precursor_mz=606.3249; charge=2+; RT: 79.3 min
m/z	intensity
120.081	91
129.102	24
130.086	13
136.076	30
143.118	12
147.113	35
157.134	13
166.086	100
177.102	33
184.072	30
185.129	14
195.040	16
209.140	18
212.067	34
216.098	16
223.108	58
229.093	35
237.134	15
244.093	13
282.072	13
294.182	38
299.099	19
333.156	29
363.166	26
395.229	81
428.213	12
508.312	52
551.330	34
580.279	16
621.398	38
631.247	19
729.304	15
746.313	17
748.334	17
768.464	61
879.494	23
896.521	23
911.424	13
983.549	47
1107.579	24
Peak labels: y1 +K = 147.113, y2 +F = 294.182, y3 +T = 395.229, y4 +I = 508.312, y5 +L = 621.398, y6 +F = 768.464, y7 +Q = 896.521, y8 +S = 983.549, b2 +NN = 229.093, y1-H2O = 129.102, y1-NH3 = 130.086, y7-NH3 = 879.494, b2-NH3 = 212.067, b3-NH3 = 299.099, int(SQ) = 216.098, int(SQF) = 363.166, imm F = 120.081
Putative peptide: NNSQFLITFK (99%)
Molecular formula: C56H86N14O16
Monoisotopic mass: 1210.6346 Da
Precursor mass error: +0.5 ppm
Share of listed intensity explained: 54%
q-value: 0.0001
From protein: PPIase cyclophilin-type domain-containing protein (g.29713, A0A1B6EKL9)
Measured neutral mass: 1210.635 Da

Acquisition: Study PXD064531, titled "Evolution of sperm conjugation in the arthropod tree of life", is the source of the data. The digest was prepared with trypsin. Acquisition instrument: Orbitrap Fusion Lumos.